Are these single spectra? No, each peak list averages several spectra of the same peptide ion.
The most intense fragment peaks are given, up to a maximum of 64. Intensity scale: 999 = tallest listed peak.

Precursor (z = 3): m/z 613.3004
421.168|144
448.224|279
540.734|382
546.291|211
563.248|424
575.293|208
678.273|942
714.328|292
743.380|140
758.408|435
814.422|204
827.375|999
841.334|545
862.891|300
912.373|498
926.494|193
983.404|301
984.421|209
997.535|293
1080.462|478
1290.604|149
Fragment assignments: y3 at 448.224, y4 at 563.248, y5 at 678.273, y6 at 841.334, y6²⁺ at 421.168, y7 at 912.373, y8 at 983.404, y9 at 1080.462, y9²⁺ at 540.734, y11 at 1290.604, y12²⁺ at 714.328, y14²⁺ at 827.375, y15²⁺ at 862.891, b7 at 758.408, b9 at 926.494, b10 at 997.535, y8 iso1 at 984.421
Peptide candidates:
  LAPEHPLPAAYDDSWR (confidence 99%)
Modified residues: none | Calculated monoisotopic mass: 1836.8795 Da | Stretches of unproven order: P3-E4, P6-L7, S14-R16

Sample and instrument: The sample comes from Zea mays. Fragmentation mode: CID.